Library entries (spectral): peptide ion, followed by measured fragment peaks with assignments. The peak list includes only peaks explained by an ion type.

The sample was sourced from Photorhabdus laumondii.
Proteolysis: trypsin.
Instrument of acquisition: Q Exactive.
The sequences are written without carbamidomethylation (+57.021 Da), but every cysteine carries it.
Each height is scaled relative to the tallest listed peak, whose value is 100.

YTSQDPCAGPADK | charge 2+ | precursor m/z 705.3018
101.071[3] (imm Q)
129.102[8] (y1-H2O)
130.087[2] (y1-NH3)
136.076[36] (imm Y)
147.113[7] (y1)
216.098[14] (internal-SQ)
237.124[46] (a2)
244.093[5] (internal-QD)
247.108[14] (b2-H2O)
262.140[7] (y2)
265.118[24] (b2)
313.115[2] (internal-SQD-H2O)
331.125[22] (internal-SQD)
334.140[10] (b3-H2O)
341.146[2] (internal-QDP)
408.193[9] (y8++)
430.229[13] (y4)
432.173[5] (internal-TSQD)
462.194[2] (b4-H2O)
465.698[2] (y9++)
469.241[2] (y5-H2O)
487.250[22] (y5)
520.723[3] (y10-H2O++)
558.289[14] (y6)
564.736[2] (y11-NH3++)
577.226[2] (b5-H2O)
595.235[7] (b5)
718.319[8] (y7)
797.357[2] (y8-H2O)
815.372[100] (y8)
930.401[32] (y9)
1058.450[8] (y10)
1145.491[29] (y11)
Confidence: 99%